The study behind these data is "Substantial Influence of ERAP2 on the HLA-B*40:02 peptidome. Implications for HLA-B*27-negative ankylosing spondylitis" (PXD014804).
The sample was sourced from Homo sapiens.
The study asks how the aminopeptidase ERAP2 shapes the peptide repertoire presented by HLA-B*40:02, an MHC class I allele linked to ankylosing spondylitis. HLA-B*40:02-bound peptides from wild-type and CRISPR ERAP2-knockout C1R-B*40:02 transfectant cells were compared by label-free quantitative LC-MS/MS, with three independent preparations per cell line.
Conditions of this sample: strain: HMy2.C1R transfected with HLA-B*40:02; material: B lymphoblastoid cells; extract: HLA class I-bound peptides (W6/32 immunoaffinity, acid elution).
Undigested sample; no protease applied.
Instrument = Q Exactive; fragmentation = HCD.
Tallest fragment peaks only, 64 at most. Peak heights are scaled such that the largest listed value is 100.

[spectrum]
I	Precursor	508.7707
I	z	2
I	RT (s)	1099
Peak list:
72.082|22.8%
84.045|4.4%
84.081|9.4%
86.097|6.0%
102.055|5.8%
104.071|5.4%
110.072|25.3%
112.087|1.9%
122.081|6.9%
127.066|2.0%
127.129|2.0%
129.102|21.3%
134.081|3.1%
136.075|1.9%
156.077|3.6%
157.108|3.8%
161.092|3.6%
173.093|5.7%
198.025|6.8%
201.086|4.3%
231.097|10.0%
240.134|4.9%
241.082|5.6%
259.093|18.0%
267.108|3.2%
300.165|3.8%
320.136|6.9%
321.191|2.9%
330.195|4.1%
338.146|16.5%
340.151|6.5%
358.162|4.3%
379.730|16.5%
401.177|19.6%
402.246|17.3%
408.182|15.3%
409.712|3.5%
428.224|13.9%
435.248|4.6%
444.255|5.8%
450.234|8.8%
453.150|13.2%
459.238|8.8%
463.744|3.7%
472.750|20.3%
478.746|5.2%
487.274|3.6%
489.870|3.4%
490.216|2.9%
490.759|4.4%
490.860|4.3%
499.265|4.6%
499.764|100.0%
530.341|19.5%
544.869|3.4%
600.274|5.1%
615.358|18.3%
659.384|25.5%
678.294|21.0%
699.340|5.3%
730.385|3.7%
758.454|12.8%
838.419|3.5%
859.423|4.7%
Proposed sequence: EEVEKGRAV
Assignment confidence: almost certain
PTMs: none
Elemental formula: C42H73N13O16
Error: -2.9 ppm
Backbone bonds with an ion: 6 of 8
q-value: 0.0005
Stretches of unproven order: G6-A8
Assigned peaks: 402.25 -> y4; 530.34 -> y5; 659.38 -> y6; 330.20 -> y6 2+; 758.45 -> y7; 379.73 -> y7 2+; 444.26 -> y8 2+; 259.09 -> b2; 358.16 -> b3; 450.23 -> b8 2+; 321.19 -> y6-H2O 2+; 435.25 -> y8-H2O 2+; 241.08 -> b2-H2O; 340.15 -> b3-H2O; 102.06 -> a1; 231.10 -> a2; 499.76 -> prec-H2O 2+; 72.08 -> immonium V; 84.05 -> immonium E-H2O; 84.08 -> immonium K-NH3; 112.09 -> immonium R-NH3